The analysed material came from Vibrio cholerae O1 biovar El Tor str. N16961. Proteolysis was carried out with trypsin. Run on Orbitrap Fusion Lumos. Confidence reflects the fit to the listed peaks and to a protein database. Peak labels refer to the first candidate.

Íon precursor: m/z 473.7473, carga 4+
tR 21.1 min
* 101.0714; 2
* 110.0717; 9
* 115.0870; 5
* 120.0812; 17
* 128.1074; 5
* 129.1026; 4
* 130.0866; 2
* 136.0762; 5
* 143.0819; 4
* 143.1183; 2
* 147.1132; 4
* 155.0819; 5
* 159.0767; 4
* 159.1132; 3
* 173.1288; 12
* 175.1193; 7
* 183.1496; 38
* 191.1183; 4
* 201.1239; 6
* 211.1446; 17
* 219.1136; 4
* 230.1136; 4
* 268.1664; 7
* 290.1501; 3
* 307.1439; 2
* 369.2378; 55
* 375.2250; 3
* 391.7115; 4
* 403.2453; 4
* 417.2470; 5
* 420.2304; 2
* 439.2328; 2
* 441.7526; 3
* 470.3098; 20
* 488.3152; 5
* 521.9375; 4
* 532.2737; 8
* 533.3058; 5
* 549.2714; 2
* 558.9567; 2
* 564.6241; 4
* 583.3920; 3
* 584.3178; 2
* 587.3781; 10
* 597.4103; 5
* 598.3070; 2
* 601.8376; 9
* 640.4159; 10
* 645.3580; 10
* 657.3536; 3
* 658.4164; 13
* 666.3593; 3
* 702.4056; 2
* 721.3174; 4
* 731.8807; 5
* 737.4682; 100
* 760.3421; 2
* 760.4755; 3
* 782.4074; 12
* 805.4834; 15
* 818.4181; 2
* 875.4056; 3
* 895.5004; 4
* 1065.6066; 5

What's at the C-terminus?
That is arginine (R).

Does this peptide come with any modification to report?
No, none.

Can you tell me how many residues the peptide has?
It has 17 residues.

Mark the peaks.
m/z 175.1193: y1
m/z 417.2470: y3
m/z 532.2737: y4
m/z 645.3580: y5
m/z 391.7115: y6++
m/z 895.5004: y7
m/z 1065.6066: y9
m/z 533.3058: y9++
m/z 601.8376: y10++
m/z 666.3593: y11++
m/z 731.8807: y12++
m/z 521.9375: y13+++
m/z 564.6241: y15+++
m/z 598.3070: y16+++
m/z 201.1239: b2
m/z 657.3536: y11-H2O++
m/z 173.1288: a2
m/z 230.1136: int TGA
m/z 110.0717: imm H

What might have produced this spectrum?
{"VTGATMEHGLLHIDLER": "almost certain"}
Probable second peptide in the scan: AAFAVLVEK, 2+, precursor 474.28. Ions: b2 143.0819, y1 147.1132, b3 290.1501, y3 375.2250, y5 587.3781, y6 658.4164, y7 805.4834